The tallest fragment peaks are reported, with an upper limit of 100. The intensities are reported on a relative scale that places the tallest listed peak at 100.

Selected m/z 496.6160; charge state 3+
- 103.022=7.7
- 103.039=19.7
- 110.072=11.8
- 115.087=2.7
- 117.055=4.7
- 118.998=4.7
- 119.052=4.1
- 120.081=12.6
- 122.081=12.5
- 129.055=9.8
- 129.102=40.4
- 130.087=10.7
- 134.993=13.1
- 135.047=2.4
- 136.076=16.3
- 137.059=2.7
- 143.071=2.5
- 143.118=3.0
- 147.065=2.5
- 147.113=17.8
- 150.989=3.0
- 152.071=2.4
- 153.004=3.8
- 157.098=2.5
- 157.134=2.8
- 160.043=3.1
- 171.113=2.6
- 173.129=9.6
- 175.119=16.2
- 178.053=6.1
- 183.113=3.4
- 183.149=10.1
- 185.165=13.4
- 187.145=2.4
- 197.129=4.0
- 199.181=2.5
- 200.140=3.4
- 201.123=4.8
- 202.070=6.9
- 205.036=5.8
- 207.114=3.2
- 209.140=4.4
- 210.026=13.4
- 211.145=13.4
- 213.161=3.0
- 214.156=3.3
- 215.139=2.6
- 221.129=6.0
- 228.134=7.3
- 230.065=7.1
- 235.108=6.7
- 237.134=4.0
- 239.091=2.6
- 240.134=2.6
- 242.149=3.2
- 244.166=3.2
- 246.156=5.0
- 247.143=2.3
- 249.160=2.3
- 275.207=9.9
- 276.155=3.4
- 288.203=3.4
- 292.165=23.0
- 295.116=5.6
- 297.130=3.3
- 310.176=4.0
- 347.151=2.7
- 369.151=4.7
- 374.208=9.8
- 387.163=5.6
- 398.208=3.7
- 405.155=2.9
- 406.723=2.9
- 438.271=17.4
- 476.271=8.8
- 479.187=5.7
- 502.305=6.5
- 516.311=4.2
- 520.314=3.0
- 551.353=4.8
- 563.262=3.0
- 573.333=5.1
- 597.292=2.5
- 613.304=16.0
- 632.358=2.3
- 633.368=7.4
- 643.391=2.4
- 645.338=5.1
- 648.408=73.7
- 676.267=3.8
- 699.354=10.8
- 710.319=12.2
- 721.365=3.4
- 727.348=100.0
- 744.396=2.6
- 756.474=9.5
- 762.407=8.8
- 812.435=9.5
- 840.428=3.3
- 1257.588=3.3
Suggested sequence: NDRLNNIPIYKK (confidence 0.99)
Calculated mass: 1486.8256 Da; Intensity explained: 44%; Backbone bonds with an ion: 7 of 11; From protein: Methionine aminopeptidase 1 (MAP1, Q01662); Taxon: Saccharomyces cerevisiae; Measured neutral mass: 1486.826 Da
Ion assignments:
y1 147.113
y2 275.207
y3 438.271
y4 551.353
y5 648.408
b5 613.304
b6 727.348
b7 840.428
y1-H2O 129.102
y1-NH3 130.087
b3-NH3 369.151
b6-NH3 710.319
a6 699.354
a7 812.435
int. PIY 374.208
int. PIYK 502.305
Imm-Y 136.076

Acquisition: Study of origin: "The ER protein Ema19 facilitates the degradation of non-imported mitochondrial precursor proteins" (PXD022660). Organisms in this study: Chlamydomonas reinhardtii and Saccharomyces cerevisiae. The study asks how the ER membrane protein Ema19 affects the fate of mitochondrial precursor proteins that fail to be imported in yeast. Sample details: material: cell lysate; medium: full medium with 2% glucose; extract: GFP-Trap co-immunoprecipitation, on-bead tryptic digest. Digestion: trypsin. MS/MS acquired on Q Exactive HF. These are deconvoluted peaks, so an ion of higher charge, the precursor included, can appear at its 1+ m/z.